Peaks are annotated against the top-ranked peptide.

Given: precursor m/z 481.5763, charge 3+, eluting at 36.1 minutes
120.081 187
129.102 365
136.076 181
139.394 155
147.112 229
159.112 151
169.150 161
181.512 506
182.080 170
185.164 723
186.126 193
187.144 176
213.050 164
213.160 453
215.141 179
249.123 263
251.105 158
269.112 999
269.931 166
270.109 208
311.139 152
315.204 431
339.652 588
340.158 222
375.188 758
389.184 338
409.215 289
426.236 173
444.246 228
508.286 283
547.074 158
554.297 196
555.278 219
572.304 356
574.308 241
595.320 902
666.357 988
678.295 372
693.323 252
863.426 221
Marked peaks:
| m/z | ion |
|---|---|
| 409.215 | y3 +SFR |
| 508.286 | y4 +V |
| 595.320 | y5 +S |
| 666.357 | y6 +A |
| 311.139 | b5(2+) |
| 678.295 | b6 +G |
| 339.652 | b6(2+) |
| 389.184 | b7(2+) +V |
| 270.109 | internal PDG |
| 120.081 | immonium F |
Possible peptides: {"DRHPDGVASVSFR": "99%"}
Monoisotopic mass: 1441.7062 Da | Explained intensity: 33% | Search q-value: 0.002 | Protein match: 17S U2 SnRNP complex component HTATSF1 (HTATSF1, O43719) | Precursor neutral mass: 1441.707 Da

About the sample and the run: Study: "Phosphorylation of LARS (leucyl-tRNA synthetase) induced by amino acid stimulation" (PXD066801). Species sampled: Homo sapiens. Sample conditions: strain: HEK293T; material: cells; genotype: overexpression of FLAG-tagged LARS; extract: anti-FLAG affinity purification, in-gel digest of LARS band. The proteins were cleaved with trypsin. Acquired on Orbitrap Eclipse.